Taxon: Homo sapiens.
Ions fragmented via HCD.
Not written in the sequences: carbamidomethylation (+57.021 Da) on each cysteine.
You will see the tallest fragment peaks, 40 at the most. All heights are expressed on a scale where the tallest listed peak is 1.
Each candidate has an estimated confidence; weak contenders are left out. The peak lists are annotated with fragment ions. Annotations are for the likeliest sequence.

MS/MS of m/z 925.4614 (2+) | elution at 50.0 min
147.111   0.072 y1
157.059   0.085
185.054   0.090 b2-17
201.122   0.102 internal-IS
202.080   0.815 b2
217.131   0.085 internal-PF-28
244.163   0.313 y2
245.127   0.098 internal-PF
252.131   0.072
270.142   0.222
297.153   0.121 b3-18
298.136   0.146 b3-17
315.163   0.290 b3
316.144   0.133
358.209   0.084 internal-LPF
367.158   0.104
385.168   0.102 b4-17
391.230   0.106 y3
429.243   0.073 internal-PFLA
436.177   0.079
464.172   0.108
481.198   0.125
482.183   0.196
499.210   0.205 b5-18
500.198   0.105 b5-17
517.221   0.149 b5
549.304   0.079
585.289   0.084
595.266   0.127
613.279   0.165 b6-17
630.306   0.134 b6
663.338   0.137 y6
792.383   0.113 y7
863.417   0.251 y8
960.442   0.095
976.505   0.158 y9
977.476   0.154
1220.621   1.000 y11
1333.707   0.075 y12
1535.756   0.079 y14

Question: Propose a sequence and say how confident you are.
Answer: SNISDLPFLAENSAFPK
How sure: 99%

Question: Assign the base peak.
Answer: m/z 1220.621 is y11: the last 11 residues (PFLAENSAFPK), charge 1+.